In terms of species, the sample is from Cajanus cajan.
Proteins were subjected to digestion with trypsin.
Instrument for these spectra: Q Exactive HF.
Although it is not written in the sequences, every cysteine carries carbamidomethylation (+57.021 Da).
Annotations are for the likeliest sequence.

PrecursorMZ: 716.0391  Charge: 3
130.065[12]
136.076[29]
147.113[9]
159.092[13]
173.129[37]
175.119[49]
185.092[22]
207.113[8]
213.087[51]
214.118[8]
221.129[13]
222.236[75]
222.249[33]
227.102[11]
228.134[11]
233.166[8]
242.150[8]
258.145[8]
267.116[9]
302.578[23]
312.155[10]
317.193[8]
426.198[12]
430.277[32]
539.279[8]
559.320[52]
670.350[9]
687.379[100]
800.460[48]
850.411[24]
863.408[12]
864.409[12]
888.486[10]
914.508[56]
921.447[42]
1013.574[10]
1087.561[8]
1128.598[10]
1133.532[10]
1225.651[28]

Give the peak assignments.
175.119 is y1 +R, 317.193 is y3 +AA, 430.277 is y4 +L, 559.320 is y5 +E, 687.379 is y6 +Q, 800.460 is y7 +L, 914.508 is y8 +N, 1013.574 is y9 +V, 1128.598 is y10 +D, 1225.651 is y11 +P, 850.411 is b7, 921.447 is b8 +A, 1133.532 is b10 +PD, 670.350 is y6-NH3, 185.092 is PD-CO internal, 213.087 is PD internal, 214.118 is VN internal, 228.134 is NL internal, 242.150 is LQ internal, 258.145 is KE internal, 312.155 is PDV internal, 426.198 is PDVN internal, 539.279 is PDVNL internal

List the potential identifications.
1) MKENSFLAPDVNLQELAAR - confident, 99%